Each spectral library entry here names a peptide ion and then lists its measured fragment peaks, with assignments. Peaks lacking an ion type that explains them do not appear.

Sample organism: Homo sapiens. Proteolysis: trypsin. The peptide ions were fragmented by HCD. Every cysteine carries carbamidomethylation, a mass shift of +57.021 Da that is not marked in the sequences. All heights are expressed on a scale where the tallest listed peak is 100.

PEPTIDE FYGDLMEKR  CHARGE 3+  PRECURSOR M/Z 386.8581
(120.081, 100) (immonium F)
(136.075, 64) (immonium Y)
(145.061, 1) (internal GD-CO)
(173.055, 3) (internal GD)
(175.119, 14) (y1)
(193.097, 3) (internal YG-CO)
(217.137, 3) (internal LM-CO)
(221.092, 5) (internal YG)
(240.134, 3) (internal EK-H2O)
(245.132, 2) (internal LM)
(258.144, 2) (internal EK)
(282.151, 4) (y4++)
(283.143, 27) (a2)
(286.139, 7) (internal GDL)
(286.187, 2) (y2-NH3)
(303.213, 24) (y2)
(311.138, 2) (b2)
(336.118, 15) (internal YGD)
(338.693, 24) (y5++)
(396.207, 9) (y6++)
(414.243, 3) (y3-H2O)
(415.228, 1) (y3-NH3)
(415.712, 3) (y7-H2O++)
(424.717, 46) (y7++)
(432.255, 26) (y3)
(497.246, 1) (y8-H2O++)
(497.736, 2) (y8-NH3++)
(506.249, 31) (y8++)
(563.296, 45) (y4)
(676.379, 20) (y5)
(791.406, 12) (y6)
(830.416, 1) (y7-H2O)
(831.408, 2) (y7-NH3)
(848.427, 24) (y7)
Posterior probability: 0.99

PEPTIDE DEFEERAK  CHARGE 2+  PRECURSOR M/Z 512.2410
(102.055, 12) (immonium E)
(120.081, 44) (immonium F)
(129.102, 15) (y1-H2O)
(130.086, 9) (y1-NH3)
(147.113, 18) (y1)
(217.082, 97) (a2)
(218.152, 6) (y2)
(245.077, 77) (b2)
(249.125, 8) (internal EF-CO)
(277.119, 10) (internal EF)
(374.249, 12) (y3)
(390.205, 26) (y6++)
(445.720, 11) (y7-H2O++)
(503.296, 45) (y4)
(632.336, 66) (y5)
(779.404, 100) (y6)
Posterior probability: 0.98

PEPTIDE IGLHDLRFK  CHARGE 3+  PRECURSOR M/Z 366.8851
(110.071, 100) (immonium H)
(120.081, 24) (immonium F)
(129.102, 20) (y1-H2O)
(130.086, 14) (y1-NH3)
(143.118, 66) (a2)
(147.113, 22) (y1)
(171.112, 17) (b2)
(223.155, 5) (internal LH-CO)
(251.149, 10) (internal LH)
(253.092, 19) (internal HD)
(282.187, 8) (y4++)
(294.181, 11) (y2)
(308.173, 30) (internal GLH)
(385.218, 4) (internal DLR)
(399.720, 8) (y6-NH3++)
(408.230, 89) (y6++)
(423.201, 15) (internal GLHD)
(450.287, 11) (y3)
(464.773, 10) (y7++)
(493.283, 91) (y8++)
(536.289, 8) (b5)
(563.367, 45) (y4)
(678.392, 99) (y5)
(815.454, 44) (y6)
Posterior probability: 0.99

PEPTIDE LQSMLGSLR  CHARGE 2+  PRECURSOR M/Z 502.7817
(158.092, 2) (y1-NH3)
(173.128, 2) (internal SL-CO)
(175.119, 8) (y1)
(198.087, 2) (internal QS-H2O)
(201.123, 3) (internal SL)
(214.155, 2) (a2)
(216.098, 4) (internal QS)
(219.080, 2) (internal SM)
(225.123, 12) (b2-NH3)
(240.134, 2) (internal LGS-H2O)
(242.150, 17) (b2)
(258.145, 3) (internal LGS)
(271.176, 2) (y2-NH3)
(311.171, 5) (b3-H2O)
(329.181, 7) (b3)
(375.236, 2) (y3)
(432.257, 23) (y4)
(437.234, 8) (y8-H2O++)
(545.341, 18) (y5)
(676.380, 15) (y6)
(745.404, 5) (y7-H2O)
(763.413, 100) (y7)
(874.447, 13) (y8-NH3)
(891.473, 7) (y8)
Posterior probability: 0.99

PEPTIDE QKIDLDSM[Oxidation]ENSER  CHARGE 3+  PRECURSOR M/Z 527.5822
(175.120, 17) (y1)
(201.124, 13) (internal ID-CO)
(229.119, 7) (internal ID)
(235.075, 9) (internal SM[Oxidation])
(239.151, 10) (b2-H2O)
(240.135, 15) (b2-NH3)
(304.164, 7) (y2)
(348.192, 11) (b6-H2O++)
(391.159, 16) (y6++)
(425.673, 9) (y7-H2O++)
(434.678, 36) (y7++)
(465.225, 10) (b8-H2O++)
(468.247, 12) (b4-NH3)
(505.238, 67) (y4)
(521.577, 39) (prec-H2O+++)
(521.910, 42) (prec-NH3+++)
(581.332, 14) (b5-NH3)
(616.268, 14) (y5-H2O)
(634.282, 100) (y5)
(695.377, 13) (b6-H2O)
(696.365, 23) (b6-NH3)
(713.386, 16) (b6)
(781.313, 13) (y6)
(783.395, 10) (b7-NH3)
(800.418, 7) (b7)
(868.353, 14) (y7)
Posterior probability: 0.99